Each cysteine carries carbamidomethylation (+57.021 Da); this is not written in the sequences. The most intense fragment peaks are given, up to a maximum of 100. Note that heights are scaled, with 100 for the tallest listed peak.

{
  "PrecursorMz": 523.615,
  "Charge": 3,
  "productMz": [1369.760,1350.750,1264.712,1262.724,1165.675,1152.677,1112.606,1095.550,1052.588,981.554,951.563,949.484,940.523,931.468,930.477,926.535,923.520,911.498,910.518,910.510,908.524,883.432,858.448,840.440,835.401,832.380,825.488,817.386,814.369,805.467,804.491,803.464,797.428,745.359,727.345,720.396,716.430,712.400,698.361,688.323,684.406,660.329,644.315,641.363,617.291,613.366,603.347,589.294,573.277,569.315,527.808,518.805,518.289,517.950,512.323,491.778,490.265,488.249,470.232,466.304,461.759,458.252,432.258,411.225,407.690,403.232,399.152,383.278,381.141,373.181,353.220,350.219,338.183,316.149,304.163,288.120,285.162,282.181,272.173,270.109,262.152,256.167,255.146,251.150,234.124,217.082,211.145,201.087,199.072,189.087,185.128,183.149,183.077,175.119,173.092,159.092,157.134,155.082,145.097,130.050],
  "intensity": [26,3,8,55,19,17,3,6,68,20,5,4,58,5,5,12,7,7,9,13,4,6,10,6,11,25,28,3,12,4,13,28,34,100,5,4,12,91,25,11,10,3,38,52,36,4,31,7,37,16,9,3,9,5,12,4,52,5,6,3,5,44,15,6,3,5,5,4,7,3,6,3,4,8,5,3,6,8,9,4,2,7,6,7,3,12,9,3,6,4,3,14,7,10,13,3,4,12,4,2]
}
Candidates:
* EASEVLHSLLSVER - 99%
Formula: C67H113N19O24 | Calculated monoisotopic mass: 1567.8206 Da | Neutral mass: 1567.823 Da | Order not shown by the fragments: V5-L6
Explained peaks: a(2) (173.092), y(1) (175.119), b(2)-H2O (183.077), b(2) (201.087), b(3)-H2O (270.109), b(3) (288.120), y(2) (304.163), internal-SEV (316.149), internal-LHS (338.183), internal-VLH (350.219), b(4)-H2O (399.152), y(3) (403.232), y(8)-H2O²⁺ (461.759), y(4) (490.265), y(5) (603.347), y(11)²⁺ (641.363), y(6) (716.430), y(13)²⁺ (720.396), y(7) (803.464), b(8)-H2O (835.401), y(8) (940.523), y(10) (1152.677), y(12)-H2O (1350.750)

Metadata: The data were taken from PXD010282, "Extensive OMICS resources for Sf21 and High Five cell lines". Species in the dataset: Spodoptera frugiperda and Trichoplusia ni. The sample: strain: High Five; material: cells; extract: tryptic peptides, high pH reversed-phase prefractionated; method: MaxQuant Andromeda peak list, HCD FTMS. Cleaved with trypsin. These are deconvoluted peaks, so an ion of higher charge, the precursor included, can appear at its 1+ m/z.